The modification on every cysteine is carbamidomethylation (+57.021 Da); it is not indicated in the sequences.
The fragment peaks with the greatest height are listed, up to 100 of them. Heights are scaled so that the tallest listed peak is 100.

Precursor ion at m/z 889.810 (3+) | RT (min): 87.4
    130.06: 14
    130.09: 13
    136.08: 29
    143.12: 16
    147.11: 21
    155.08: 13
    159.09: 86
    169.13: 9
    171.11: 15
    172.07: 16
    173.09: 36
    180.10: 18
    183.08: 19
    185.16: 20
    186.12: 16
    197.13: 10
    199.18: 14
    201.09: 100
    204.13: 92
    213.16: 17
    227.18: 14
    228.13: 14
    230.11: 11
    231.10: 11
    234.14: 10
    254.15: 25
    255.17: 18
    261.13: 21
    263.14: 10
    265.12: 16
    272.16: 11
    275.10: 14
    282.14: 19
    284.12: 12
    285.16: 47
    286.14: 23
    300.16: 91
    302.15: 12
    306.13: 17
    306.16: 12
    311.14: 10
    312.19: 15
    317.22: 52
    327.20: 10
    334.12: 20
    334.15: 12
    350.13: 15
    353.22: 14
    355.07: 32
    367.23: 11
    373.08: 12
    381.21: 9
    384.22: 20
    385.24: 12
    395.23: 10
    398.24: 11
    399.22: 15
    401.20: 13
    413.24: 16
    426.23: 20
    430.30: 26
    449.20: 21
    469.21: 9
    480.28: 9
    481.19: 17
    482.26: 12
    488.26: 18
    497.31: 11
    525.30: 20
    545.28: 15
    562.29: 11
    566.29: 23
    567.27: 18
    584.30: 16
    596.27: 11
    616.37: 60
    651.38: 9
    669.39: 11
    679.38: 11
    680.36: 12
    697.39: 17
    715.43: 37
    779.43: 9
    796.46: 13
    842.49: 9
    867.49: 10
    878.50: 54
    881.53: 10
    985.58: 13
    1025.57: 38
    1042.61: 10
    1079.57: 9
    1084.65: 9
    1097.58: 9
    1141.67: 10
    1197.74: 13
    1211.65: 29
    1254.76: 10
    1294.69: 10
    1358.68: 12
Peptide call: EAVLNGLVATEVLM[Oxidation]WFYVGEIIGK - firm, 99%
Modifications: oxidation on M14; Elemental formula: C125H195N27O35S; Intensity explained: 74%; Backbone bonds with an ion: 18 of 23; Organism: Homo sapiens; Precursor neutral mass: 2666.408 Da
Matched peaks: 201.09 = b2, 204.13 = y2, 300.16 = b3, 159.09 = imm(W), 616.37 = y6, 878.50 = y8, 317.22 = y3, 285.16 = internal-LNG, 1025.57 = y9, 715.43 = y7, 173.09 = a2, 136.08 = imm(Y), 1211.65 = y10, 430.30 = y4, 286.14 = internal-VGE, 566.29 = b6-H2O, 147.11 = y1, 261.13 = internal-LM[Oxidation], 449.20 = internal-YVGE, 185.16 = internal-VL-CO, 334.12 = internal-M[Oxidation]W, 384.22 = internal-VLNG, 282.14 = b3-H2O, 183.08 = b2-H2O, 567.27 = b6-NH3, 213.16 = internal-VL, 306.13 = internal-M[Oxidation]W-CO, 697.39 = b7, 481.19 = internal-M[Oxidation]WF, 413.24 = b4, 584.30 = b6, 143.12 = internal-AV-CO, 186.12 = y2-H2O, 172.07 = internal-NG, 399.22 = internal-VGEI, 171.11 = internal-AV, 227.18 = internal-II, 228.13 = internal-LN, 199.18 = internal-II-CO, 796.46 = b8, 401.20 = internal-VATE, 130.09 = y1-NH3, 306.16 = internal-WF-CO, 385.24 = a4, 334.15 = internal-WF, 680.36 = b7-NH3, 1358.68 = y11, 679.38 = b7-H2O, 231.10 = internal-TE, 669.39 = a7, 398.24 = internal-AVLN, 272.16 = a3, 311.14 = internal-FY, 395.23 = b4-H2O, 1294.69 = y11-CH4SO, 327.20 = internal-VLN, 263.14 = internal-YV, 867.49 = b9, 779.43 = b8-NH3, 1079.57 = b11-H2O, 1097.58 = b11

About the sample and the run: Sample: Homo sapiens. The sample: clinical group: histologically normal; time: fetal; material: heart; extract: SDS-PAGE gel protein fractionation; method: gel fractionation, LTQ Orbitrap Velos; fraction: 24. The enzyme used for digestion was trypsin. Dissociation method: HCD.